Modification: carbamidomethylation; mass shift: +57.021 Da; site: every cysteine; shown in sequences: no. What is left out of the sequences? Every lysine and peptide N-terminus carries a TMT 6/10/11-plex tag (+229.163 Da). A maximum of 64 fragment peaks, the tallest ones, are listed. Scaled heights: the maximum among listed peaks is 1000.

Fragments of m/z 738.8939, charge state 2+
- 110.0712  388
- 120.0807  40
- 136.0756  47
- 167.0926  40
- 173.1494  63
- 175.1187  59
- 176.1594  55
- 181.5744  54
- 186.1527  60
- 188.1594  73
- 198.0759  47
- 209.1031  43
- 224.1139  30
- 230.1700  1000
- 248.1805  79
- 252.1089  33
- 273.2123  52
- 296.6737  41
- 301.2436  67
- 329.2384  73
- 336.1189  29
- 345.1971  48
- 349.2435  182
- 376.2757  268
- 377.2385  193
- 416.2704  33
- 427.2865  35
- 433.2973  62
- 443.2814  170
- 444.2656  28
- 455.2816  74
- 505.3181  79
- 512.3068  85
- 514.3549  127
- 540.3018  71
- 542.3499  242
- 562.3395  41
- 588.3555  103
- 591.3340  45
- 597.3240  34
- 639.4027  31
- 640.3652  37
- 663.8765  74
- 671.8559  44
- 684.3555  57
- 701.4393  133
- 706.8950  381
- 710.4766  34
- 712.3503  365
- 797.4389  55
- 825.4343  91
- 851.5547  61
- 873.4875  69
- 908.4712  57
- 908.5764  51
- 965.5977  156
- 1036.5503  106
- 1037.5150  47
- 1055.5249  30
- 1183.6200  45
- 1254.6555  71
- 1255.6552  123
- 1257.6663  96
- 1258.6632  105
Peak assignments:
y1+	376.2757
y2+	505.3181
b1+	377.2385
b2+	540.3018
b3+	597.3240
b4+	712.3503
b5+	825.4343
y3-CH4SO+	588.3555
y4-CH4SO+	701.4393
y6-CH4SO+	873.4875
y7-CH4SO+	1036.5503
b6-CH4SO+	908.4712
b7-CH4SO+	1037.5150
a1+	349.2435
a2+	512.3068
a4+	684.3555
a5+	797.4389
parent-CH4SO++	706.8950
int YGD	336.1189
imm. F	120.0807
imm. Y	136.0756
intact tag	230.1700
Rank 1: FYGDLM[Oxidation]EK (firm)
Mass error: -0.2 ppm; Species: Mus musculus; Measured neutral mass: 1475.773 Da; Stretches of unproven order: none

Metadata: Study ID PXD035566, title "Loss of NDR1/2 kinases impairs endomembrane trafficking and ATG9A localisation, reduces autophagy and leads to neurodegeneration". Species of origin: Mus musculus. Sample conditions: strain: C57BL/6J background; material: hippocampus; time: postnatal day 20; extract: total proteome (phospho-enrichment flow-through), high-pH reversed-phase fraction; tmt mix: 5 control and 5 Ndr1/2 double knockout hippocampi; fraction: high-pH fraction 4. Digested with trypsin. Instrument: Orbitrap Eclipse, HCD.